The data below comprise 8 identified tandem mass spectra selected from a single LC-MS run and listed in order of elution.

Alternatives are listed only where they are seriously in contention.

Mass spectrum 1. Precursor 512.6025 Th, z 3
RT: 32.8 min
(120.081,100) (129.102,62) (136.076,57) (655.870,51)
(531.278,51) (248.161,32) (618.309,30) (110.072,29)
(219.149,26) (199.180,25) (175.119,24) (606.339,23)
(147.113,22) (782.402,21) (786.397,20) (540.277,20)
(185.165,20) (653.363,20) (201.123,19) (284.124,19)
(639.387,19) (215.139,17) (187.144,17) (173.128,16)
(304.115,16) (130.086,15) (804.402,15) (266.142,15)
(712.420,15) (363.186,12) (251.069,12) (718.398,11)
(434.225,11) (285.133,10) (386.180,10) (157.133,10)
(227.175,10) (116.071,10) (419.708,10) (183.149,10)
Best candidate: ITFHAFSLSPADTK with an M+1 precursor (confident)
Chemical formula: C71H107N17O21
Bond coverage: 8 of 13
Matched peaks: 110.072 (imm. H) | 116.071 (y2-NH3 2+) | 120.081 (imm. F) | 129.102 (y1-H2O) | 130.086 (y1-NH3) | 147.113 (y1) | 173.128 (internal SL-CO) | 187.144 (a2) | 201.123 (internal SL) | 215.139 (b2) | 248.161 (y2) | 266.142 (y5 2+) | 284.124 (internal PAD) | 285.133 (internal FH) | 363.186 (y3) | 386.180 (internal TFH) | 434.225 (y4) | 531.278 (y5) | 618.309 (y6) | 786.397 (b7-H2O) | 804.402 (b7)

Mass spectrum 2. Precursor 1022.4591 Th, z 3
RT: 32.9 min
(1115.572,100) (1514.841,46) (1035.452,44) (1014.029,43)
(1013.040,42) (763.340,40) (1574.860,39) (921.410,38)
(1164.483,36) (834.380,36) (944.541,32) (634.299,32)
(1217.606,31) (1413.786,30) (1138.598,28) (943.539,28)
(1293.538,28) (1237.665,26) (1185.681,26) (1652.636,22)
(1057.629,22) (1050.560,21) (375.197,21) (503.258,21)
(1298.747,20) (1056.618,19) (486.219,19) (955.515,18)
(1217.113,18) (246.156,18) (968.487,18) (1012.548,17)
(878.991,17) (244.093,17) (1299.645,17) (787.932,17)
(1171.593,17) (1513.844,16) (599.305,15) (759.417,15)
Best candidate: LEDQIKDLSEQLDDEEENSAEMQEAR with an M+1 precursor (confident)
Chemical formula: C123H198N34O55S
Bond coverage: 15 of 25
Matched peaks: 246.156 (y2) | 375.197 (y3) | 486.219 (b4) | 503.258 (y4) | 599.305 (b5) | 634.299 (y5) | 763.340 (y6) | 834.380 (y7) | 921.410 (y8) | 955.515 (b8) | 1035.452 (y9) | 1171.593 (b10) | 1293.538 (y11) | 1299.645 (b11) | 1652.636 (y14)

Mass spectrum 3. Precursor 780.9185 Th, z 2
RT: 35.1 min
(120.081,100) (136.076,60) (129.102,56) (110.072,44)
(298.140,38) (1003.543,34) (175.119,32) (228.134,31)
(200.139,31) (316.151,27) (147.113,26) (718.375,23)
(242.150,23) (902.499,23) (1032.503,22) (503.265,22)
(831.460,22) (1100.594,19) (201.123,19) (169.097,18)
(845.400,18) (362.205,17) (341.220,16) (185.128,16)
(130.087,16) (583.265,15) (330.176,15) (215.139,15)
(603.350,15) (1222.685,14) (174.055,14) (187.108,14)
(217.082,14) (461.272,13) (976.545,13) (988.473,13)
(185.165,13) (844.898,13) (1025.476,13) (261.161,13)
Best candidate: VSELQTALDAAVQSK with an M+1 precursor (confident)
Chemical formula: C66H114N18O25
Bond coverage: 10 of 14
Matched peaks: 129.102 (y1-H2O) | 130.087 (y1-NH3) | 147.113 (y1) | 169.097 (b2-H2O) | 187.108 (b2) | 242.150 (internal AAV) | 298.140 (b3-H2O) | 316.151 (b3) | 362.205 (y3) | 461.272 (y4) | 603.350 (y6) | 718.375 (y7) | 831.460 (y8) | 902.499 (y9) | 1003.543 (y10)

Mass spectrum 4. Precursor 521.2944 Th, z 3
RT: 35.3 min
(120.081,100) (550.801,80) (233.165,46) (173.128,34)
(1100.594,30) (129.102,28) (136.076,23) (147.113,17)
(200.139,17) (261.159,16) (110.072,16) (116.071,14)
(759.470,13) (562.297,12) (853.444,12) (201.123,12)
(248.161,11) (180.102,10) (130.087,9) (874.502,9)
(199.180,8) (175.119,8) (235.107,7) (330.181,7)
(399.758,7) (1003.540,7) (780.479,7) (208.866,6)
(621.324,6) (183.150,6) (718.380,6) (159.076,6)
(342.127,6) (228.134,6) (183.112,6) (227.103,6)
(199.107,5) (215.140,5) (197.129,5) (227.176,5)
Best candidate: FLSIPEDIRIETK with an M+1 precursor (confident)
Chemical formula: C71H117N17O22
Bond coverage: 7 of 12
Matched peaks: 116.071 (y2-NH3 2+) | 120.081 (imm. F) | 129.102 (y1-H2O) | 130.087 (y1-NH3) | 147.113 (y1) | 173.128 (internal LS-CO) | 180.102 (y3-H2O 2+) | 183.112 (internal LS-H2O) | 199.107 (internal PE-CO) | 201.123 (internal LS) | 227.103 (internal PE) | 233.165 (a2) | 248.161 (y2) | 261.159 (b2) | 330.181 (b3-H2O) | 342.127 (internal PED) | 550.801 (y9 2+) | 759.470 (y6) | 874.502 (y7) | 1003.540 (y8) | 1100.594 (y9)

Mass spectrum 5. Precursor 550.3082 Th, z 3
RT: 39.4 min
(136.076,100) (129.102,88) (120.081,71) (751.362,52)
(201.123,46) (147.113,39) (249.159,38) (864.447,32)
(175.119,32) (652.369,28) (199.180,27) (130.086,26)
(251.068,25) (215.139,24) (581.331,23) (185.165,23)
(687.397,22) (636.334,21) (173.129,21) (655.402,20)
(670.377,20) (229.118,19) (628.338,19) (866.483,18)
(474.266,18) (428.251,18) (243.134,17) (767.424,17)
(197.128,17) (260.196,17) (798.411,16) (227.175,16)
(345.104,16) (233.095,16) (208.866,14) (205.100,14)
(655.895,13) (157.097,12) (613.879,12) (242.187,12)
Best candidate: ELIKDAILDNDFLK with an M+2 precursor (confident)
Chemical formula: C75H123N17O24
Bond coverage: 7 of 13
Matched peaks: 120.081 (imm. F) | 129.102 (y1-H2O) | 130.086 (y1-NH3) | 147.113 (y1) | 215.139 (a2) | 242.187 (y2-H2O) | 243.134 (b2) | 260.196 (y2) | 345.104 (internal DND) | 428.251 (internal IKDA) | 581.331 (b5-H2O) | 636.334 (y5) | 652.369 (b6-H2O) | 670.377 (b6) | 751.362 (y6) | 864.447 (y7)

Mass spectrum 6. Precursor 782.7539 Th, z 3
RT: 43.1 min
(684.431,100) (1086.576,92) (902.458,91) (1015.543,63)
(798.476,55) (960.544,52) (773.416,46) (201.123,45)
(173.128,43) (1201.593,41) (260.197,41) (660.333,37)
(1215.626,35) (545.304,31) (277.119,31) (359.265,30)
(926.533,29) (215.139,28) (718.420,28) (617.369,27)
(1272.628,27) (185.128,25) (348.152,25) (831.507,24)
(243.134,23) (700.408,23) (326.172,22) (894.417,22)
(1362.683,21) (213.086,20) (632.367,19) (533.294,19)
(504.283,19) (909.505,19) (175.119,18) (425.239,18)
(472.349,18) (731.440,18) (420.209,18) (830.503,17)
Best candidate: DKIFLTIELADC(+57.02)QNPDIVLK with an M+1 precursor (confident)
Chemical formula: C105H173N25O33S
Bond coverage: 14 of 19
Matched peaks: 185.128 (internal LA) | 213.086 (internal PD) | 215.139 (internal LT) | 243.134 (internal IE) | 260.197 (y2) | 326.172 (internal PDI) | 359.265 (y3) | 425.239 (internal PDIV) | 472.349 (y4) | 504.283 (b4) | 617.369 (b5) | 684.431 (y6) | 700.408 (b6-H2O) | 718.420 (b6) | 798.476 (y7) | 831.507 (b7) | 909.505 (y8-NH3) | 926.533 (y8) | 960.544 (b8) | 1086.576 (y9) | 1201.593 (y10) | 1272.628 (y11)

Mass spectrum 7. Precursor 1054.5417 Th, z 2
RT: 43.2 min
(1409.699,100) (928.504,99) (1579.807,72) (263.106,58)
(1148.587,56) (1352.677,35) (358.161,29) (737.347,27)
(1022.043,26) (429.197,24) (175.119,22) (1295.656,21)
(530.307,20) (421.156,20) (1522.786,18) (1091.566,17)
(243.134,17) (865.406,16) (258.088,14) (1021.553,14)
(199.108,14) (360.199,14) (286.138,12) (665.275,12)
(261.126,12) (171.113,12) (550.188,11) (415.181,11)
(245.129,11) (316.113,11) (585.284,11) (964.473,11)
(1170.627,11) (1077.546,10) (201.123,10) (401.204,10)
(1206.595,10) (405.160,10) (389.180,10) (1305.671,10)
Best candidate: LEDAVGLGGFGYPAMVAVNAR with an M+1 precursor (confident)
Chemical formula: C94H147N25O28S
Bond coverage: 14 of 20
Matched peaks: 171.113 (internal AV) | 175.119 (y1) | 243.134 (b2) | 286.138 (internal DAV) | 316.113 (internal EDA) | 358.161 (b3) | 360.199 (y3) | 389.180 (internal GYPA) | 401.204 (a4) | 415.181 (internal EDAV) | 429.197 (b4) | 530.307 (y5) | 585.284 (b6) | 928.504 (y9) | 1091.566 (y10) | 1148.587 (y11) | 1295.656 (y12) | 1352.677 (y13) | 1409.699 (y14) | 1522.786 (y15) | 1579.807 (y16)

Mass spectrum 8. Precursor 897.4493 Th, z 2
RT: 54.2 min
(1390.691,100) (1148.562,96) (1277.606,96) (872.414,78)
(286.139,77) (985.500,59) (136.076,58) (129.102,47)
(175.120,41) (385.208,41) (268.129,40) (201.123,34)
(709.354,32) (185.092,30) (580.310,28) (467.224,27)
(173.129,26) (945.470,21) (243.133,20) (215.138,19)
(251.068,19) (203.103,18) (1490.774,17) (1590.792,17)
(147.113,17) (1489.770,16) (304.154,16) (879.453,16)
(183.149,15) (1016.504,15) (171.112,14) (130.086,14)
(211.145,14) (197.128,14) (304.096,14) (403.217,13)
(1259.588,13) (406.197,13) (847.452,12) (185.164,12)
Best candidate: TTTVLEYLYELYER with an M+1 precursor (confident)
Chemical formula: C83H125N17O27
Bond coverage: 11 of 13
Matched peaks: 136.076 (imm. Y) | 173.129 (internal TV-CO) | 175.120 (y1) | 185.092 (b2-H2O) | 201.123 (internal TV) | 203.103 (b2) | 215.138 (internal LE-CO) | 243.133 (internal LE) | 286.139 (b3-H2O) | 304.154 (b3) | 385.208 (b4-H2O) | 403.217 (b4) | 406.197 (internal LEY) | 467.224 (y3) | 580.310 (y4) | 709.354 (y5) | 872.414 (y6) | 985.500 (y7) | 1148.562 (y8) | 1259.588 (y9-H2O) | 1277.606 (y9) | 1390.691 (y10) | 1590.792 (y12)

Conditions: Sample origin: Pocillopora acuta. The sample: material: whole larvae (pool of 10); time: planula larva. Proteolysis: trypsin. Fragmentation by HCD; spectra measured on Q Exactive HF.